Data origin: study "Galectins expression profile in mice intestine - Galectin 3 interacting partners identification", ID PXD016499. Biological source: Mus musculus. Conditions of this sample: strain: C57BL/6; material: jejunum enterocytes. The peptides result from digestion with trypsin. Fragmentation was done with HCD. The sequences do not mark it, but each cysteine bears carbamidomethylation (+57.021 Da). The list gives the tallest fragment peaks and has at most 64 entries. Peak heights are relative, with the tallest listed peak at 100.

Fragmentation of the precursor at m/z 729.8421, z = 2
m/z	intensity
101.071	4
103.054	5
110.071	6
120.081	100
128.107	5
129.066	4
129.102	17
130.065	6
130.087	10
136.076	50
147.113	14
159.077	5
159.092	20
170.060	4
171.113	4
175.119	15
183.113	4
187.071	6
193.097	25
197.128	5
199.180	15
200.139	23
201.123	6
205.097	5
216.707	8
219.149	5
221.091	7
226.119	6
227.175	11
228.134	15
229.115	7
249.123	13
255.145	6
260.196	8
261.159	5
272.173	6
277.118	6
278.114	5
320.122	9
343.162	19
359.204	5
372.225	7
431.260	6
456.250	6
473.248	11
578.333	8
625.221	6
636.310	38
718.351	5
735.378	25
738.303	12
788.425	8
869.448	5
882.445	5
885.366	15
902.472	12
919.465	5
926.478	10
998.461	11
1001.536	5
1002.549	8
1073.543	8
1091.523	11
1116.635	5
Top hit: GYFGDMWDNILK
P(correct): 99%
PTMs: none | Chemical formula: C68H95N15O19S | Calculated mass: 1457.6649 Da | Share of listed intensity explained: 41% | Backbone bonds with an ion: 6 of 11 | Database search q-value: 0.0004 | Source protein: Fatty-acid amide hydrolase 1 (Faah, O08914) | Taxon: Mus musculus
Peak assignments:
120.081	F immonium
129.102	y1-H2O
130.087	y1-NH3
136.076	Y immonium
147.113	y1
159.092	W immonium
193.097	a2
221.091	b2
260.196	y2
320.122	int FGD
343.162	int DNI
788.425	y6
919.465	y7
1091.523	y9